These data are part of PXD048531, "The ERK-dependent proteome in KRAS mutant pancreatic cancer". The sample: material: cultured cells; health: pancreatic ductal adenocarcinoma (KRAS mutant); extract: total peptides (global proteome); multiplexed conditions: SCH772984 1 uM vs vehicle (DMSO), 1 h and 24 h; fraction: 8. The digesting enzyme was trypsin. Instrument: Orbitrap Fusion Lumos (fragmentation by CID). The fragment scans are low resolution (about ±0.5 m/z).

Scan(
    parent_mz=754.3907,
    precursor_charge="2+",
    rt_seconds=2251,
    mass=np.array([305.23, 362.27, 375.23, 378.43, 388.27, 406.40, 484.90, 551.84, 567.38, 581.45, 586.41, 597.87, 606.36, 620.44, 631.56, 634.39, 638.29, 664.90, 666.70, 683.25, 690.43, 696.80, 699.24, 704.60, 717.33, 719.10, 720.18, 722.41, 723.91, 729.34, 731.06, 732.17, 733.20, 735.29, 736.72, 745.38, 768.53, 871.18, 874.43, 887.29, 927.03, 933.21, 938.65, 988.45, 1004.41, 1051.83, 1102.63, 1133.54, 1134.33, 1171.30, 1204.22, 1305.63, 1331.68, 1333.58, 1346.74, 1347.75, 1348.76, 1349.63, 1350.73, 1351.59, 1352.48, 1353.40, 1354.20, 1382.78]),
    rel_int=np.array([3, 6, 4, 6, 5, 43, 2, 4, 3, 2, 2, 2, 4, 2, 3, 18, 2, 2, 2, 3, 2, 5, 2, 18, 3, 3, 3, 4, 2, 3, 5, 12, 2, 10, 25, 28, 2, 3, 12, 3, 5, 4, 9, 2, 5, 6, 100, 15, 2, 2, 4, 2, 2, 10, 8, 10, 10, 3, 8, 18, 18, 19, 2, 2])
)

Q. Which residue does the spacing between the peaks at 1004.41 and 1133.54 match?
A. A difference of 129.13 is observed; it matches glutamate (E), residue mass 129.04.

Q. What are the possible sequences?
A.
1) [TMTpro]-TPMPSSVEAER (confidence 99%)

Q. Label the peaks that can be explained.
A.
mz,ion
375.23,y3
378.43,a1
406.40,b1
551.84,y10++
606.36,a3
634.39,b3
690.43,y6
745.38,precursor-H2O++
874.43,y8
988.45,y9-NH3
1004.41,b7
1102.63,y10
1133.54,b8
1333.58,b10

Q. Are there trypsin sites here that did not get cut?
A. Missed cleavages: none.

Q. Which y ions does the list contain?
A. y3, y6, y8 and y10.

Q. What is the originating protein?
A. Nuclear distribution protein nudE homolog 1 (NDE1, Q9NXR1), residues 191 to 201.

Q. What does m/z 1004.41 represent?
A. m/z 1004.41 is b7: the first 7 residues (TPMPSSV), charge 1+.